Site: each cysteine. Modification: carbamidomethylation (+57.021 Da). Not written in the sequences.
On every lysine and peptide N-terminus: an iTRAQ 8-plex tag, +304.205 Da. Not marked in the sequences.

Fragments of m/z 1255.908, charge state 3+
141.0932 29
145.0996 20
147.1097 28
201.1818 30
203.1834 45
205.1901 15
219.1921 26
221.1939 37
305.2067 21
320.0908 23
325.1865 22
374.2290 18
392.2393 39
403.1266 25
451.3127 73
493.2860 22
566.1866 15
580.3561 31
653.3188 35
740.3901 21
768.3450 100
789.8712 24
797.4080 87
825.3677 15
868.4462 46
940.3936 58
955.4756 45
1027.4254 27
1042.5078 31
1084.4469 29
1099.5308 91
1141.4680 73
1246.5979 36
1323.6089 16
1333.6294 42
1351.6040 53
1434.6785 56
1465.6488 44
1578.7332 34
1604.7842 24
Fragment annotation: 320.0908 is internal-N[Deamidated]GM[Oxidation] | 325.1865 is internal-PLN | 392.2393 is b1 | 451.3127 is y1 | 493.2860 is b2 | 580.3561 is y2 | 653.3188 is b3 | 740.3901 is y3 | 768.3450 is b4 | 797.4080 is y4 | 825.3677 is b5 | 868.4462 is y5 | 940.3936 is b6 | 955.4756 is y6 | 1027.4254 is b7 | 1042.5078 is y7 | 1084.4469 is b8 | 1099.5308 is y8 | 1141.4680 is b9 | 1246.5979 is y9 | 1323.6089 is a11 | 1333.6294 is y10 | 1351.6040 is b11 | 1434.6785 is y11 | 1465.6488 is b12 | 1578.7332 is b13 | 1604.7842 is y13
Hits:
1. STCN[Deamidated]GDSGGPLNLN[Deamidated]GM[Oxidation]TYGITSFGSSAGCEK (prob. 0.80)
2. STCN[Deamidated]GDSGGPLNLNGM[Oxidation]TYGITSFGSSAGCEK via the M+1 peak (prob. 0.20)
Deamidation and a 13C precursor both add about 1 Da.
Measured neutral mass: 3764.702 Da

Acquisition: Sample: Penaeus vannamei. Hepatopancreas protein extraction, iTRAQ labelling of pooled subgroups (3 per group), LC-MS/MS on a Q Exactive HF. Recorded for this sample: material: hepatopancreas; treatment: white spot syndrome virus infection; time: 12 h post infection. Proteins were subjected to digestion with trypsin. Spectrometer: Q Exactive HF.